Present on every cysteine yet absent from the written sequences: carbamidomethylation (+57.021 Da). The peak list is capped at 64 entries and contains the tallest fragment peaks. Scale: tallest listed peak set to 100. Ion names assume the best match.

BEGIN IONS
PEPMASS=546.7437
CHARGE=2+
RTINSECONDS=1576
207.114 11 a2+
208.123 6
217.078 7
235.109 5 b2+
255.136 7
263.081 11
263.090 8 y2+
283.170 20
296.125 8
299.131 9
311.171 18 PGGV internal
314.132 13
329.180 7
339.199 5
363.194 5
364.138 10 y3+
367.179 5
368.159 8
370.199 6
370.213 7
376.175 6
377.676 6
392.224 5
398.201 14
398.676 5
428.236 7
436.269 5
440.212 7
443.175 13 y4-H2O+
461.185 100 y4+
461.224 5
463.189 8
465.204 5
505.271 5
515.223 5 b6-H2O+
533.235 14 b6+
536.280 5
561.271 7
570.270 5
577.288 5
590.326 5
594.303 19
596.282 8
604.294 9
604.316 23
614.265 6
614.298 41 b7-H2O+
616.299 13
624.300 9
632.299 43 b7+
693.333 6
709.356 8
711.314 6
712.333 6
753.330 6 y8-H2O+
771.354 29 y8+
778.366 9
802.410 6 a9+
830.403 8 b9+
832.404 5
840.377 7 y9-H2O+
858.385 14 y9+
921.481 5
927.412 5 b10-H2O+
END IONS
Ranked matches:
1. SFSPGGVPTDE: 0.99
Modified residues: none; Chemical formula: C47H69N11O19; Calculated monoisotopic mass: 1091.4771 Da; Precursor mass error: -3.9 ppm; Explained intensity: 49%; Bonds covered: 6 of 10; From protein: Old yellow enzyme (OYE)-family NADH:flavin oxidoreductase (CCNA_02213, A0A0H3C8H7); Specificity: one end was not made by the enzyme; Residues the ladder does not order: S1-F2, P4-G6, D10-E11

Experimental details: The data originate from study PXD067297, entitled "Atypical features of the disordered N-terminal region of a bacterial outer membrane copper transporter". The sample under study is from Caulobacter vibrioides NA1000. Sample details: strain: NA1000; medium: PYE. The proteins underwent trypsin digestion. The spectra were recorded on timsTOF Pro.